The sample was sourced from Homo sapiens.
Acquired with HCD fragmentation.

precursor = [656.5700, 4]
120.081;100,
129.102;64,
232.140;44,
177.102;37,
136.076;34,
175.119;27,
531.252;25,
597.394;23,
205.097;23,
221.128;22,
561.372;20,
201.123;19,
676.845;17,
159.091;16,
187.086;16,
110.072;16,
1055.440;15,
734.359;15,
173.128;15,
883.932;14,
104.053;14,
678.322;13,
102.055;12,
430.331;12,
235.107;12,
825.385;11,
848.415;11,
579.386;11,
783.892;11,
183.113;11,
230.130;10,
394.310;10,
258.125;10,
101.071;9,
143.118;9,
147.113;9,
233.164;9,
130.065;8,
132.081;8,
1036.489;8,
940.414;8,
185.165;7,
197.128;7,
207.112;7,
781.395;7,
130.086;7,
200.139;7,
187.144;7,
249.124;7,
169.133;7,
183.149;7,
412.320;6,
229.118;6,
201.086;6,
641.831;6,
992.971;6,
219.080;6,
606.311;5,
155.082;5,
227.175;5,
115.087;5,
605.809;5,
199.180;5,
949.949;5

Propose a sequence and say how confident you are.
GFVTFSSMAEVDAAMAARPHSIDGR [90%]

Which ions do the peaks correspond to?
102.055: imm E
104.053: imm M
110.072: imm H
120.081: imm F
173.128: internal-VT-CO
175.119: y1
177.102: a2
183.113: internal-VT-H2O
187.086: b2-H2O
201.086: internal-AE
201.123: internal-VT
205.097: b2
207.112: internal-FS-CO
219.080: internal-SM
221.128: internal-TF-CO
229.118: internal-EV
232.140: y2
235.107: internal-FS
249.124: internal-TF
605.809: y11(2+)
606.311: y11(2+) iso1
676.845: y13(2+)
734.359: y14(2+)
781.395: y7
783.892: y15(2+)
848.415: y16(2+)
883.932: y17(2+)
992.971: y19(2+)
1036.489: y20(2+)